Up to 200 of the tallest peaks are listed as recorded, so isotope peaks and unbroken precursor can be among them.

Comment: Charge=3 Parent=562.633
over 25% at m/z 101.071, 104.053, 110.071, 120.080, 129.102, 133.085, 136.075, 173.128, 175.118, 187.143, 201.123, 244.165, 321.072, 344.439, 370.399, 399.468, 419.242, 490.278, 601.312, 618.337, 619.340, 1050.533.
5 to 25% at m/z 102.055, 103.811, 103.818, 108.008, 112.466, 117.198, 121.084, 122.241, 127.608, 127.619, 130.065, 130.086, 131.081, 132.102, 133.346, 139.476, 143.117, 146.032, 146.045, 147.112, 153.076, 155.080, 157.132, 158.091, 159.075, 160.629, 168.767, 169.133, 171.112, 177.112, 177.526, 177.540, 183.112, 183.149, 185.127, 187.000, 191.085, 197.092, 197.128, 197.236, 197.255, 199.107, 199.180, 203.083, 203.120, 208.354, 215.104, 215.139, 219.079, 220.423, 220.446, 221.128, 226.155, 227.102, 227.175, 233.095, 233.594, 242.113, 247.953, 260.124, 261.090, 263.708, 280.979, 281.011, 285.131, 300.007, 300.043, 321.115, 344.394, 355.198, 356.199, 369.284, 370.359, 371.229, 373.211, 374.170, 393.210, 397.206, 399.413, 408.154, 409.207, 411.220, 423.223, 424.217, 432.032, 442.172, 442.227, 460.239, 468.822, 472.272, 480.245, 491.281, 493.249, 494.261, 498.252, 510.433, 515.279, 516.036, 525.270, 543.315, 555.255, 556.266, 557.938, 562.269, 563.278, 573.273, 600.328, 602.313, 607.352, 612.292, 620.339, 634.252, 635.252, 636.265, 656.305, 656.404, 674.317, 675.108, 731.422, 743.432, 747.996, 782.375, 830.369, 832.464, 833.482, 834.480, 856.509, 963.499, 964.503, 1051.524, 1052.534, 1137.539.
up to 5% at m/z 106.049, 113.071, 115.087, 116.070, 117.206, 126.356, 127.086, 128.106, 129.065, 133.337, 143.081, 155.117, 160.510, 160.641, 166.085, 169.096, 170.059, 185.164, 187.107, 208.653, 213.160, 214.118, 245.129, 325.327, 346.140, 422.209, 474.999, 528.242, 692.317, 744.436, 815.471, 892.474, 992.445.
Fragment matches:
120.080,imm. F
104.053,imm. M
129.102,y1-H2O
244.165,y2
543.315,y5
147.112,y1
634.252,b5
355.198,y3-H2O
130.086,y1-NH3
856.509,y8
233.095,a2
743.432,y7
373.211,y3
102.055,imm. E
472.272,y4
830.369,b7
656.404,y6
261.090,b2
408.154,b3
121.084,imm. F M+1
356.199,y3-H2O M+1
226.155,y2-H2O
635.252,b5 M+1
187.107,y3++
744.436,y7 M+1
Plausible peptides: {"MEFPEPVISIAVEPK": 0.99}
Mods: none
Elemental formula: C78H124N16O23S
Calculated monoisotopic mass: 1684.8746 Da
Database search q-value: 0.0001
Source protein: Elongation factor G (fusA, P0A6N0)
Location: 409-423
Order not shown by the fragments: M1-E2, P4-E5, P6-V7
Likely co-fragmented peptide: LSVLHGINAPEFFDK (3+, m/z 562.97): b2 201.123, y3 409.207, b6 607.352, y6 782.375, b8 834.480

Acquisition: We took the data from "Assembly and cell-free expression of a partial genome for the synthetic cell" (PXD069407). Experimental condition: material: cell-free expression reaction (PURE system); time: 16 h at 37 °C; extract: tryptic digest. The proteins underwent trypsin digestion. Spectra from Q Exactive.